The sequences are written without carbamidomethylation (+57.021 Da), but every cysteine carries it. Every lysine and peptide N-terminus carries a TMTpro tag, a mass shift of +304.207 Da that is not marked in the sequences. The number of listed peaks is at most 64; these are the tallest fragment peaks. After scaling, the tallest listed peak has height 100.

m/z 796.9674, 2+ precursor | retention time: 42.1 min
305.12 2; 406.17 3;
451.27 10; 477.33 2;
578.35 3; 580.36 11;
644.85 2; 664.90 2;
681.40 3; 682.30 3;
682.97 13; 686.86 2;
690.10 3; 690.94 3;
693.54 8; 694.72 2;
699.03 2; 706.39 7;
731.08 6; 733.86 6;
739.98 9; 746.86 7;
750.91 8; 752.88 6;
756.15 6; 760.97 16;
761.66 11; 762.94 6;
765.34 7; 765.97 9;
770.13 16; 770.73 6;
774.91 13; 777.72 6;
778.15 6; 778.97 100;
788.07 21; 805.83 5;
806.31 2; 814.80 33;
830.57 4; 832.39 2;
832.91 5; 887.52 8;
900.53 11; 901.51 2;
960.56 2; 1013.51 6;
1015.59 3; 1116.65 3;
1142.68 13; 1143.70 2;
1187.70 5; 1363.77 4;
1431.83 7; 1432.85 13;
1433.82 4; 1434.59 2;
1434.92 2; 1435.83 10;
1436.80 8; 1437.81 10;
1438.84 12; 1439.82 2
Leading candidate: TATQGHIEK
Estimated probability: 99%
Error: +1.5 ppm | Explained intensity: 23% | Cleavages seen: 8 of 8 | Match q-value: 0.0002 | From protein: Nucleoside ABC transporter, periplasmic nucleoside-binding protein (KY5_5018, A0A291QET9) | Species: Streptomyces formicae
Peaks accounted for: 788.07 [parent-H2O++]; 1142.68 [b8]; 580.36 [y2]; 900.53 [b6]; 451.27 [y1]; 693.54 [y3]; 887.52 [y5]; 706.39 [b4]; 1013.51 [b7]; 1187.70 [y8]; 830.57 [y4]; 406.17 [b1]; 1116.65 [y7]; 578.35 [b3]; 1015.59 [y6]; 1143.70 [b8 13C]; 694.72 [y3 13C]; 901.51 [b6 13C]; 477.33 [b2]

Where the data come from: Organism: Streptomyces formicae. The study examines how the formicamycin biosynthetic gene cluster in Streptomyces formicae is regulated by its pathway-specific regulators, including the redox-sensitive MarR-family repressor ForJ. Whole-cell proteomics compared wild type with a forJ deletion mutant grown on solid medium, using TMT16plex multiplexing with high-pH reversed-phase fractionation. Sample conditions: material: whole-cell biomass; medium: SFM agar; time: 5 days growth. The proteins were cleaved with trypsin. Recorded with CID fragmentation (instrument: Orbitrap Eclipse). Fragments were measured at unit resolution, so match them within 0.5 m/z.